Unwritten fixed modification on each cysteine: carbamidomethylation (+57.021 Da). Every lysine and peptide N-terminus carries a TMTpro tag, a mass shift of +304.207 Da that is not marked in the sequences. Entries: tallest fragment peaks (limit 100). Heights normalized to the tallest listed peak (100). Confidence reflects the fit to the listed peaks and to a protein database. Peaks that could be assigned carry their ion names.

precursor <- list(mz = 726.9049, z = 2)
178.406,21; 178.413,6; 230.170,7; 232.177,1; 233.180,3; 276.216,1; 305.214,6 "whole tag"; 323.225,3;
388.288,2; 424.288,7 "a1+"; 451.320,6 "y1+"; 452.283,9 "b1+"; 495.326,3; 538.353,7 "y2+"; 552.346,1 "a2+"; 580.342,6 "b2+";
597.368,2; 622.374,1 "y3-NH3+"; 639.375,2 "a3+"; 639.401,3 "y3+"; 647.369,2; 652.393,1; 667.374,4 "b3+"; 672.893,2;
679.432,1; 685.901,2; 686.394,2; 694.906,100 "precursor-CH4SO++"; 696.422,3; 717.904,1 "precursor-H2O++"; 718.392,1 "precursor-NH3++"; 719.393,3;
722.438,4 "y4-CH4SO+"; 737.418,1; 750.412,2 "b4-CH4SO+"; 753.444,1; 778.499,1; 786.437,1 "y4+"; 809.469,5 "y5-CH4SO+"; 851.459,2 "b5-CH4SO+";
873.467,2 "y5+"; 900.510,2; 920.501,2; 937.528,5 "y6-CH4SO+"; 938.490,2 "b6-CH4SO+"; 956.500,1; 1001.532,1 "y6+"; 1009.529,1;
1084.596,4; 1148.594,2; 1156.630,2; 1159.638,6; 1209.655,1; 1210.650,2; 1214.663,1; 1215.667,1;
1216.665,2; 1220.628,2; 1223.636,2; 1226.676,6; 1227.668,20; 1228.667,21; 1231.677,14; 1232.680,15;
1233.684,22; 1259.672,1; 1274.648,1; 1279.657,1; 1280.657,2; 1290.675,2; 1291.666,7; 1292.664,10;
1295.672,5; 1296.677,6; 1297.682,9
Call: FQSM[+15.9949]TSK
Assignment confidence: fairly confident
Close rivals: -
Molecular formula: C51[13C]14H107N11[15N]4O19S
Theoretical neutral mass: 1451.7939 Da
From protein: Serine incorporator 3 (SERINC3, Q13530)
Residues: 433-439
Protein's organism: Homo sapiens
Neutral mass: 1451.795 Da

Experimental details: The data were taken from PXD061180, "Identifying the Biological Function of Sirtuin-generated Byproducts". The origin of the sample is Homo sapiens. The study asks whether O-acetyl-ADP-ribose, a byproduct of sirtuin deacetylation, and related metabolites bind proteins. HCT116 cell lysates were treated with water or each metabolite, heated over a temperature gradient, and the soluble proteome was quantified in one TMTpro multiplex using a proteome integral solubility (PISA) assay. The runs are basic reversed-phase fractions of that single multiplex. Conditions of this sample: strain: HCT116; material: cell lysate; extract: soluble fraction after 48-58 °C heat gradient; multiplexed treatments: water control, O-acetyl-ADP-ribose, ADP-ribose, nicotinamide, NAD, AMP (1 mM each). The proteins underwent trypsin digestion. Data were collected with HCD fragmentation on Orbitrap Fusion Lumos.